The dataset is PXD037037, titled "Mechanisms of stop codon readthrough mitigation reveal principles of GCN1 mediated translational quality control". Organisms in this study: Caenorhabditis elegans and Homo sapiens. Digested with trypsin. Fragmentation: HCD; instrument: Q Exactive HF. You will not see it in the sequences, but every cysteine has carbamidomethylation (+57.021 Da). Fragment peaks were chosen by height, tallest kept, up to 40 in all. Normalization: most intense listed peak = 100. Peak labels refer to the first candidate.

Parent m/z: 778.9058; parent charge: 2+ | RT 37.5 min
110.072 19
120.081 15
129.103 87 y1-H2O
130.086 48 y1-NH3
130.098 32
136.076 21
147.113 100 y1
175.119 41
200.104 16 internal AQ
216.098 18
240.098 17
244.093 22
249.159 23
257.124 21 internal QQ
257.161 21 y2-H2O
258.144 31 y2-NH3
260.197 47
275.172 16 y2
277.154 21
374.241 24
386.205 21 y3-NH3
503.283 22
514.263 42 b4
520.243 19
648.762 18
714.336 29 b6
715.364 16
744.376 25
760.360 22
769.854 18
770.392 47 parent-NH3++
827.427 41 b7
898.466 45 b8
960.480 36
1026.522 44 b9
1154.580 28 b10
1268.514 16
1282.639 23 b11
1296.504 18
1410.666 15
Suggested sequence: RLEDEALAQQQQK
Confidence in the match: 0.99
Mods: none | Formula: C64H109N21O24 | Mass error: +1.0 ppm | Bond coverage: 8 of 12 | Taxon: Caenorhabditis elegans | Order not shown by the fragments: R1-D4, E5-A6